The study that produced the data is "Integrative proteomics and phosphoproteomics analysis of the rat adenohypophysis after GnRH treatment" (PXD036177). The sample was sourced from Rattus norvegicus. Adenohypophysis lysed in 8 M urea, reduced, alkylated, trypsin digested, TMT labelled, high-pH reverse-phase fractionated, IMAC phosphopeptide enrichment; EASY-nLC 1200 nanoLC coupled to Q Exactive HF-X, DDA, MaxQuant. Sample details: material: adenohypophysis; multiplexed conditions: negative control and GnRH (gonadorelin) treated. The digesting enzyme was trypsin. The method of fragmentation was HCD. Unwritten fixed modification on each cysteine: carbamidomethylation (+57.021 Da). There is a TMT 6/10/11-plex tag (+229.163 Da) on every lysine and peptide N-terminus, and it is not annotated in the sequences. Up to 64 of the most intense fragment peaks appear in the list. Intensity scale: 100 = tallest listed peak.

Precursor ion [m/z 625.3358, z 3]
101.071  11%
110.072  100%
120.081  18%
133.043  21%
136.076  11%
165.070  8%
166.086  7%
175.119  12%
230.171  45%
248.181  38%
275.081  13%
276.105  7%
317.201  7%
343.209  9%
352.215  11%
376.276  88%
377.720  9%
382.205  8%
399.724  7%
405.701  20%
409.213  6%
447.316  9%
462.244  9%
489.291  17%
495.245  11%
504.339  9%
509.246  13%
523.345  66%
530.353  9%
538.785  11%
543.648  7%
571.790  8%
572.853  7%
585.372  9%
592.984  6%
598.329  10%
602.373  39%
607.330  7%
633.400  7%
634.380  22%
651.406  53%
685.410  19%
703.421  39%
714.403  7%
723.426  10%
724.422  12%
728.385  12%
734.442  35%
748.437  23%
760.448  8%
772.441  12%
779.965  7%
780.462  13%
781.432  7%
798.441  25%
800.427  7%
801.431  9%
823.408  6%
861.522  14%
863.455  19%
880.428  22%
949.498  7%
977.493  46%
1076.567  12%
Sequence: TGTLTCNVM(+15.99)QFK
Match probability: 0.99
PTMs: oxidation on M9 | Molecular formula: C75[13C]8H138N18[15N]2O24S2 | Calculated mass: 1872.9843 Da | Mass error: +0.7 ppm | Matched intensity: 53% | Backbone bonds with an ion: 9 of 11 | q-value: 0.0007 | Organism: Rattus norvegicus
Peak assignments: 376.276 y1, 523.345 y2, 651.406 y3, 977.493 b7, 230.171 whole tag, 602.373 b4, 703.421 b5, 734.442 y4-CH4SO, 798.441 y4, 634.380 y3-NH3, 133.043 Imm-C(cam), 863.455 b6, 685.410 b5-H2O, 120.081 Imm-F, 489.291 b3, 275.081 int CN, 1076.567 b8, 101.071 Imm-Q, 276.105 int M(+15.99)Q, 949.498 a7, 399.724 y4²⁺